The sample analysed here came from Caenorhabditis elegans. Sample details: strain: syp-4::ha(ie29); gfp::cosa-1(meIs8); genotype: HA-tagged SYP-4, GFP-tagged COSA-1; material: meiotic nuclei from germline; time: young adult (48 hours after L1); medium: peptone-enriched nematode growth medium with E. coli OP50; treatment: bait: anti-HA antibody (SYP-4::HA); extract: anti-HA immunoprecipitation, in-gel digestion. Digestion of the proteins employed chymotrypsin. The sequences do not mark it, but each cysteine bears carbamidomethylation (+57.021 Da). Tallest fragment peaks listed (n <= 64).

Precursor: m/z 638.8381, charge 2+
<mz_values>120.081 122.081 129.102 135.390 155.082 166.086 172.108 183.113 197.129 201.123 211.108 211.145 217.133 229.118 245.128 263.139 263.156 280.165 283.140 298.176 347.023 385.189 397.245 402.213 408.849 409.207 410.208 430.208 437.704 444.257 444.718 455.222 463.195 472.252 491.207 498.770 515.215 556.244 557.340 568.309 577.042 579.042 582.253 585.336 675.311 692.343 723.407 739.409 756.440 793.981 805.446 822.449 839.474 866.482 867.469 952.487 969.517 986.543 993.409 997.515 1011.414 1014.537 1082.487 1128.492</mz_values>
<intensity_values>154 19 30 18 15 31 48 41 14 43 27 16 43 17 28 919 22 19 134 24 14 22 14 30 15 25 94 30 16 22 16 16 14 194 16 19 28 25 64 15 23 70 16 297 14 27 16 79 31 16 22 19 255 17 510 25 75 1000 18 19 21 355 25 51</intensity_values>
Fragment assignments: 166.086 -> y1; 263.139 -> y2; 410.208 -> y3; 692.343 -> y6; 472.252 -> b4; 585.336 -> b5; 739.409 -> b7; 867.469 -> b8; 1014.537 -> b9; 245.128 -> y2-H2O; 675.311 -> y6-NH3; 455.222 -> b4-NH3; 568.309 -> b5-NH3; 997.515 -> b9-NH3; 498.770 -> b9-H2O 2+; 444.257 -> a4; 557.340 -> a5; 839.474 -> a8; 986.543 -> a9; 155.082 -> int PG; 201.123 -> int VE-CO; 211.108 -> int VE-H2O; 211.145 -> int LP; 229.118 -> int VE; 283.140 -> int PGQ; 430.208 -> int PGQF; 120.081 -> imm F
First choice: RSVELPGQFPF - firm
PTMs: none
Theoretical neutral mass: 1275.6612 Da
Share of listed intensity explained: 82%
Backbone bonds with an ion: 6 of 10
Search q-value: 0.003
Protein's organism: Caenorhabditis elegans
Cleavage: one end was not made by the enzyme
Order not fixed by the main ion series: R1-E4, P6-G7